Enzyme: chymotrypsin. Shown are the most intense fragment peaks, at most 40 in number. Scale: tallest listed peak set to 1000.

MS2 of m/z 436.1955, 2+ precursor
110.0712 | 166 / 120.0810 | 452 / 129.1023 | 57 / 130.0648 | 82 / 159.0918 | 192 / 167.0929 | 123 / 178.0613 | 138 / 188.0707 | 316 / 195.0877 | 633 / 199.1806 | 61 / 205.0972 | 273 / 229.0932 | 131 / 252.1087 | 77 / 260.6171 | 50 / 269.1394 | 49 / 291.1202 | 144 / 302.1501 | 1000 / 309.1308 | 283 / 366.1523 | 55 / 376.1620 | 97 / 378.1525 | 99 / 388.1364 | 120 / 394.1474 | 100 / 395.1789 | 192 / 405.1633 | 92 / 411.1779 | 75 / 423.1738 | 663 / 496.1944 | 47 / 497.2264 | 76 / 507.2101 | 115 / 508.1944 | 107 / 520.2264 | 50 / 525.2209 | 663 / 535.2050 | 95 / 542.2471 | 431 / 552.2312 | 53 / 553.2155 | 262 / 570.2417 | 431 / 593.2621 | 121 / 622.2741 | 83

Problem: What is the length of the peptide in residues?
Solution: Its length is 7 residues.

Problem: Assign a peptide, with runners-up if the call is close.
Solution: GHNNFPW 0.99

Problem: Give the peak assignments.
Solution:
110.07  imm. H
120.08  imm. F
159.09  imm. W
167.09  a2
195.09  b2
205.10  y1
229.09  internal NN
252.11  internal HN
291.12  b3-H2O
302.15  y2
309.13  b3
366.15  internal HNN
376.16  internal NNF
395.18  a4
405.16  b4-H2O
423.17  b4
542.25  a5
552.23  b5-H2O
553.22  b5-NH3
570.24  b5

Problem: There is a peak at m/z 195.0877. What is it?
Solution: Peak at m/z 195.0877, assigned b2: the first 2 residues (GH), charge 1+.

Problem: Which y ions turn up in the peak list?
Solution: y1 and y2.

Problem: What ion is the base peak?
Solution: Peak m/z 302.1501 -> y2: the last 2 residues (PW), charge 1+.

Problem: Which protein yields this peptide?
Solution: Probable S-adenosylmethionine synthase 4 (sams-4, P50306), residues 369 to 375.